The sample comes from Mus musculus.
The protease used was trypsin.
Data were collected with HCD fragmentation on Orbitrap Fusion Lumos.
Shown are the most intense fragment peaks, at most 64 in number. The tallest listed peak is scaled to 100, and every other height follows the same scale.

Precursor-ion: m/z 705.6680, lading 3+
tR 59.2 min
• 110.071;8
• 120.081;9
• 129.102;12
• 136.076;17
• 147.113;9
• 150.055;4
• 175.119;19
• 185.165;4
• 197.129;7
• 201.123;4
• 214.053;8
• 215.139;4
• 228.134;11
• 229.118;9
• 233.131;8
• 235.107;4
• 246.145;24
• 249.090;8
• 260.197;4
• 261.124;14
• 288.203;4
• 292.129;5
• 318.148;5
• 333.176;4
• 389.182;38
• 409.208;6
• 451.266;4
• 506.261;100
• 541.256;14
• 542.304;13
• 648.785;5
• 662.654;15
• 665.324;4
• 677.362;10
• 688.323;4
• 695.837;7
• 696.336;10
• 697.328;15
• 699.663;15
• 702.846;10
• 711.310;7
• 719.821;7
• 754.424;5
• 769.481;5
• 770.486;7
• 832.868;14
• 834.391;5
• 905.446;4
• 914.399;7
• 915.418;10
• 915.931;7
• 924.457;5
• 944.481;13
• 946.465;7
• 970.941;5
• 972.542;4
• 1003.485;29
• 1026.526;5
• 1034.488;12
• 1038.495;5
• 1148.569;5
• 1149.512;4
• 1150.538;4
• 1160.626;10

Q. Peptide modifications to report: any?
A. No, there is none to report.

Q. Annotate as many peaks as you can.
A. y1 +R at 175.12, y2 +L at 288.20, y3 +Y at 451.27, y5 +PE at 677.36, y7 +NN at 905.45, y8 +E at 1034.49, y9 +D at 1149.51, y11(2+) +RV at 702.85, y14(2+) +YFD at 915.42, y15(3+) +R at 662.65, b5 at 711.31, b8(2+) +RVD at 541.26, b11(2+) +ENN at 719.82, b13(2+) +PE at 832.87, b14(2+) +Y at 914.40, b15(2+) +L at 970.94, parent-18(3+) at 699.66, immonium F at 120.08, immonium Y at 136.08

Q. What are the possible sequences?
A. ERYFDRVDENNPEYLR - almost certain, 99%